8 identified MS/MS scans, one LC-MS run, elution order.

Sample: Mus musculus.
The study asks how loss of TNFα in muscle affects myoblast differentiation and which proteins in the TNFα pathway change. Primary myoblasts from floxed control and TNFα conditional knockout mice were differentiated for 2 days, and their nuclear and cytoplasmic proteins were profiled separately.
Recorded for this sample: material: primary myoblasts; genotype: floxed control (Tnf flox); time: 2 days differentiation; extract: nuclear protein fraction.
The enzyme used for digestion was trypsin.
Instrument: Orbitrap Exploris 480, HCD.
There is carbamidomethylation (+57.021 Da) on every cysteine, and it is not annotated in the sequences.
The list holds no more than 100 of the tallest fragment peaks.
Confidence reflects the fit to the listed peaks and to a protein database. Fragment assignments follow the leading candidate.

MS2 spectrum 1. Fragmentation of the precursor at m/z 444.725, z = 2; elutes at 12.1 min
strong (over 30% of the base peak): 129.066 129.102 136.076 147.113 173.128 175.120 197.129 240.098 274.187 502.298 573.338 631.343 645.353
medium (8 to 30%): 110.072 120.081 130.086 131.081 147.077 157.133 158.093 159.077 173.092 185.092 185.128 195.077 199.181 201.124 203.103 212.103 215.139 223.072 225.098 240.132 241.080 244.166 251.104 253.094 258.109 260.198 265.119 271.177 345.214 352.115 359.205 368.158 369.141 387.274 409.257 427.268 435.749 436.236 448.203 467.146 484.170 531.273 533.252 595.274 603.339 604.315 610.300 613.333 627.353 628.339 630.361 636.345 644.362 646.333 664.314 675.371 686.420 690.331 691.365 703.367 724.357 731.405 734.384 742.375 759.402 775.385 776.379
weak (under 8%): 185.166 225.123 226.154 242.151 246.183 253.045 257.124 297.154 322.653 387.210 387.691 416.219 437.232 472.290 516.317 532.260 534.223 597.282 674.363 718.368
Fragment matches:
158.093 y1-NH3
175.120 y1
240.098 b2-H2O
241.080 b2-NH3
258.109 b2
274.187 y2
369.141 b3-H2O
387.274 y3
484.170 b4-H2O
502.298 y4
613.333 y5-H2O
631.343 y5
742.375 y6-NH3
759.402 y6
Likeliest peptide: EQEDIVR
Confidence: 0.99
Alternatives: none close
Modified residues: none | Explained intensity: 27% | Bonds covered: 6 of 6

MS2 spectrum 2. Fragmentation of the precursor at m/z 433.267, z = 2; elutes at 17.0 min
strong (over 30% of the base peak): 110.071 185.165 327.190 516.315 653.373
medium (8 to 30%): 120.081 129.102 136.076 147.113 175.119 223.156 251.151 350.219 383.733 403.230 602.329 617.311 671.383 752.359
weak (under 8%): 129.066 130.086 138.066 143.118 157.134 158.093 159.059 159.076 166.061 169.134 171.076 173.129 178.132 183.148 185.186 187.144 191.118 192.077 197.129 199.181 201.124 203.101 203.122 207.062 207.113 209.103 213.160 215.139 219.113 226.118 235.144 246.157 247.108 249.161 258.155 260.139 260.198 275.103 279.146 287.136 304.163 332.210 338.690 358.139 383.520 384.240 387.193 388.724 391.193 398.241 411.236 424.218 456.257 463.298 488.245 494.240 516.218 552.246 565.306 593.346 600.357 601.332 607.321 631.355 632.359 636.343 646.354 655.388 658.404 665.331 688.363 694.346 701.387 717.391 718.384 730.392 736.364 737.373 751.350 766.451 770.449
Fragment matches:
110.071 H immonium
158.093 y1-NH3
175.119 y1
185.165 a2
213.160 b2
223.156 int. IH-CO
251.151 int. IH
287.136 y2-NH3
304.163 y2
327.190 y5²⁺
332.210 b3-H2O
350.219 b3
383.733 y6²⁺
403.230 y3
516.315 y4
636.343 y5-NH3
653.373 y5
766.451 y6
Likeliest peptide: VIHLVER
Confidence: 0.99
Alternatives: none close
Modified residues: none | Explained intensity: 56% | Bonds covered: 6 of 6

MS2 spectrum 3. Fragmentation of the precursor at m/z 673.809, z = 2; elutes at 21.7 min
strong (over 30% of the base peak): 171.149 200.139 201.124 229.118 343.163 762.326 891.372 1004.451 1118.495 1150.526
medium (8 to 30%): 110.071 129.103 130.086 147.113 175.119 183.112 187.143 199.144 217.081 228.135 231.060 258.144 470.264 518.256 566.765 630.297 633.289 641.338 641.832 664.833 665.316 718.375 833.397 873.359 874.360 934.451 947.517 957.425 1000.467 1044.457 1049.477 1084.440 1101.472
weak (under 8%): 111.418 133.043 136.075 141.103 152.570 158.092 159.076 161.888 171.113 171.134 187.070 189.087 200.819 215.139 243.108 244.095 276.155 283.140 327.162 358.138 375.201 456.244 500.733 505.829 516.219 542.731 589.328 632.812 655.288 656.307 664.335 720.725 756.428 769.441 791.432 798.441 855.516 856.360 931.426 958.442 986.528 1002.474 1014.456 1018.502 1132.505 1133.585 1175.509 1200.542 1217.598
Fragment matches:
129.103 y1-H2O
130.086 y1-NH3
147.113 y1
200.139 int. LN-CO
201.124 a2
228.135 int. LN
229.118 b2
243.108 int. NQ
258.144 y2-H2O
276.155 y2
343.163 b3
358.138 int. DNQ
456.244 b4
470.264 int. LNLE
518.256 y4
633.289 y5
762.326 y6
873.359 y7-H2O
874.360 y7-H2O 13C
891.372 y7
1004.451 y8
1101.472 y9-NH3
1118.495 y9
Likeliest peptide: DLNLEEDNQEK
Confidence: 0.99
Alternatives: none close
Modified residues: none | Explained intensity: 50% | Bonds covered: 8 of 10

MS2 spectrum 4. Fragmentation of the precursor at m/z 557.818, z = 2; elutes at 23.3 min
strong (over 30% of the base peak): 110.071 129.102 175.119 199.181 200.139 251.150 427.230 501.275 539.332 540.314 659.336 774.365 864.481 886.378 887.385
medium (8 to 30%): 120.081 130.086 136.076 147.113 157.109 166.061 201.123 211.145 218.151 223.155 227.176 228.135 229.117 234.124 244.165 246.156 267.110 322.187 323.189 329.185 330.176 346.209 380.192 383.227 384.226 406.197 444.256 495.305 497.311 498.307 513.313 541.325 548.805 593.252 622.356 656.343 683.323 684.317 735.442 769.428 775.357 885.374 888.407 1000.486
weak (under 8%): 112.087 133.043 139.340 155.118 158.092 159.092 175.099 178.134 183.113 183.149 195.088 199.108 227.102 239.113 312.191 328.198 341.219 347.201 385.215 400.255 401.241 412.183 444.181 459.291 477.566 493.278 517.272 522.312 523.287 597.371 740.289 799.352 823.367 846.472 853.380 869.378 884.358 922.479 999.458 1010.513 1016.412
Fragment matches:
110.071 H immonium
129.102 y1-H2O
130.086 y1-NH3
136.076 Y immonium
147.113 y1
200.139 y2-H2O
201.123 y2-NH3
218.151 y2
223.155 a2
251.150 b2
328.198 y3-H2O
329.185 y3-NH3
346.209 y3
380.192 b3
385.215 b6²⁺
406.197 int. EIY
459.291 y4
493.278 b4
501.275 y8²⁺
548.805 prec-H2O²⁺
622.356 y5
656.343 b5
735.442 y6
769.428 b6
846.472 y7-H2O
864.481 y7
Likeliest peptide: LHEIYIQAK
Confidence: 0.99
Alternatives: none close
Modified residues: none | Explained intensity: 34% | Bonds covered: 8 of 8

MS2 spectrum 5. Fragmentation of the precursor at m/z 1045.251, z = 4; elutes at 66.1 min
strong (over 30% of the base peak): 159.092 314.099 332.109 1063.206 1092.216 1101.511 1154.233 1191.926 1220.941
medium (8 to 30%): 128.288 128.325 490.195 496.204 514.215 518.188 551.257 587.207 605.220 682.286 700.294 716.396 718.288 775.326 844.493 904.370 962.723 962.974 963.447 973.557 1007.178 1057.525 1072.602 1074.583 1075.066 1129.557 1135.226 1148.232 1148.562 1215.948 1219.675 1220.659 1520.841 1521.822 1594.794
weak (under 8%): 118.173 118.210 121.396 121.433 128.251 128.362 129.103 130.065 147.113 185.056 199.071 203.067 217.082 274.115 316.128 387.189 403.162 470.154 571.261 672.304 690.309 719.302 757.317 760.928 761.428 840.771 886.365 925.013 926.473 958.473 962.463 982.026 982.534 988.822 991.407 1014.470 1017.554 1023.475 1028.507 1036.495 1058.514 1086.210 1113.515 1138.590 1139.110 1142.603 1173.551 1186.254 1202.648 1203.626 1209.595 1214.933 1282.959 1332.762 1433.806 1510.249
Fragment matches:
129.103 y1-H2O
147.113 y1
159.092 W immonium
185.056 b2-H2O
199.071 int. SE-H2O
203.067 b2
217.082 int. SE
314.099 b3-H2O
316.128 int. EW
332.109 b3
387.189 int. SLGE
403.162 int. SEW
490.195 a4
518.188 b4
587.207 b5-H2O
605.220 b5
700.294 b6-H2O
716.396 y7
757.317 b7-H2O
760.928 y14²⁺
761.428 y14²⁺ 13C
775.326 b7
844.493 y8
886.365 b8-H2O
904.370 b8
925.013 y17²⁺
982.026 y18²⁺
982.534 y18²⁺ 13C
991.407 b9
1007.178 y28³⁺
1017.554 y19²⁺
1063.206 y30³⁺
1072.602 y10
1074.583 y20²⁺
1092.216 y31³⁺
1135.226 y32³⁺
1138.590 y21²⁺
1154.233 y33³⁺
1191.926 y34³⁺
1202.648 y22²⁺
1219.675 y11
1220.941 y35³⁺
1282.959 y36³⁺
1332.762 y12
1433.806 y13
1510.249 y28²⁺
1520.841 y14
Likeliest peptide: DSEWSLGESPAGGEEQDKQNANSQLSTLFVEKPQTGSVK
Confidence: 0.99
Alternatives: none close
Modified residues: none | Explained intensity: 66% | Bonds covered: 23 of 38

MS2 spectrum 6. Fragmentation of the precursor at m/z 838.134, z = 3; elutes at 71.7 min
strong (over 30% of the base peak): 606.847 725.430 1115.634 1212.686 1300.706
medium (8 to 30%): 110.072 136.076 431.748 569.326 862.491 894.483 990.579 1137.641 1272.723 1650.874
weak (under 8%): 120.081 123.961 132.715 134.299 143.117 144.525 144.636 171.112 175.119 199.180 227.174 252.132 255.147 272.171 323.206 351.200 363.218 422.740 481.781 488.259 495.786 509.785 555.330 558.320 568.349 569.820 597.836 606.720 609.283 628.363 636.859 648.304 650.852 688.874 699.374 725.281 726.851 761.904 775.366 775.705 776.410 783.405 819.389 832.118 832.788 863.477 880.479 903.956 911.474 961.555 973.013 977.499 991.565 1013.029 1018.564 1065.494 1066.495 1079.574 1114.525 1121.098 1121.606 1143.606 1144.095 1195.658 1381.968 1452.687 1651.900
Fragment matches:
110.072 H immonium
120.081 F immonium
136.076 Y immonium
143.117 int. GL-CO
171.112 int. GL
175.119 y1
199.180 a2
227.174 b2
252.132 int. PPG
255.147 y2-NH3
272.171 y2
351.200 int. PPGV
363.218 y7²⁺
422.740 y8-H2O²⁺
431.748 y8²⁺
488.259 int. PPGVH
495.786 b9²⁺
509.785 y10²⁺
558.320 y11²⁺
568.349 b5
569.326 b10²⁺
597.836 y12-H2O²⁺
606.847 y12²⁺
650.852 b11²⁺
699.374 b12²⁺
725.430 y7
761.904 y14²⁺
776.410 b14²⁺
832.118 prec-H2O³⁺
862.491 y8
894.483 b16²⁺
961.555 y9
973.013 y18²⁺
990.579 b9
1018.564 y10
1079.574 y20²⁺
1115.634 y11
1121.098 b21²⁺
1121.606 b21²⁺ 13C
1137.641 b10
1143.606 y21²⁺
1195.658 y12-NH3
1212.686 y12
1300.706 b11
1650.874 b15
Likeliest peptide: LLQGRPPLDFYPPGVHPSGLVPR
Confidence: 0.99
Alternatives: none close
Modified residues: none | Explained intensity: 79% | Bonds covered: 13 of 22

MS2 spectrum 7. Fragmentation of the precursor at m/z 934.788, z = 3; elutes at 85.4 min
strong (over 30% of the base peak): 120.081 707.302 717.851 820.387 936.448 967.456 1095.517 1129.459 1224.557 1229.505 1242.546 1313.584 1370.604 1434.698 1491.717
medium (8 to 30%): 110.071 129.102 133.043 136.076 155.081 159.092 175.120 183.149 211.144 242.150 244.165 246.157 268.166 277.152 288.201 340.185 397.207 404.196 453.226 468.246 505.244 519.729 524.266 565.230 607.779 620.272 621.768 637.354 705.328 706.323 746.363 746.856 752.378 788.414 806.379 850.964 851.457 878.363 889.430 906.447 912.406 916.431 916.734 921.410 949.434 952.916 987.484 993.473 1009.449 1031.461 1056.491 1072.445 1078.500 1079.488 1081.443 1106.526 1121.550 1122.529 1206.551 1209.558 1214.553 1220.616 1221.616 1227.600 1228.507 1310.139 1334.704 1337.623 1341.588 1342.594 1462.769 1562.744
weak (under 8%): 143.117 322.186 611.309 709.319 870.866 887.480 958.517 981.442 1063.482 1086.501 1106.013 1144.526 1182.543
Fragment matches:
120.081 F immonium
133.043 C(cam) immonium
175.120 y1
246.157 y2
705.328 y6
806.379 y7
921.410 y8
949.434 y16²⁺
1081.443 y9
1121.550 b10
1220.616 b11
1221.616 b11 13C
1228.507 y10
1229.505 y10 13C
1337.623 y23²⁺
1341.588 y11
1342.594 y11 13C
Likeliest peptide: KLQTGFTESEVLQIFCDTCEAVAR
Confidence: 0.90
Alternatives: none close
Modified residues: only the fixed ones | Explained intensity: 16% | Bonds covered: 12 of 23

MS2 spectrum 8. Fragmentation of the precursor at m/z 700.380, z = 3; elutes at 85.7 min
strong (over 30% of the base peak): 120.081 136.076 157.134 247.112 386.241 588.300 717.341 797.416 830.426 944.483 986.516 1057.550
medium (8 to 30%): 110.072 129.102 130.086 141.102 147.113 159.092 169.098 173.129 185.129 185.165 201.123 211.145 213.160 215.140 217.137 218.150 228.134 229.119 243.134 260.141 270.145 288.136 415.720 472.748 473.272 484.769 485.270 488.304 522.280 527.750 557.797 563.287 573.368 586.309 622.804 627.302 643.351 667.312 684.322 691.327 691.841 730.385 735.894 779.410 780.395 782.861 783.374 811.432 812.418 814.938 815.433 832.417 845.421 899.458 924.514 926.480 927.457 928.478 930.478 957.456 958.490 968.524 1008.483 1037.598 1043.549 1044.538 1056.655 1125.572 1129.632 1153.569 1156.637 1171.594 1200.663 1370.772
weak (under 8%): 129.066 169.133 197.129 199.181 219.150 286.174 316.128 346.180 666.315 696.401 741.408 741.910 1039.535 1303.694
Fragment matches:
110.072 H immonium
129.102 y1-H2O
130.086 y1-NH3
136.076 Y immonium
147.113 y1
157.134 a2
159.092 W immonium
185.129 b2
286.174 b3
696.401 y6
741.408 y13-NH3²⁺
741.910 y13-NH3²⁺ 13C
811.432 y7
899.458 b8
924.514 y8
1037.598 y9
1200.663 y10
1370.772 y12
Likeliest peptide: AITWEQGLYILDLEHGLK
Confidence: 0.99
Alternatives: none close
Modified residues: none | Explained intensity: 20% | Bonds covered: 9 of 17
Probably co-isolated: LAGGNDVGIFVAGVLEDSPAAK [z=3] - y2 218.150, y4 386.241, y5 473.272, y6 588.300, y7 717.341, b9 797.416, y8 830.426, b10 944.483, y10 986.516, b11 1043.549, y11 1057.550, y13 1303.694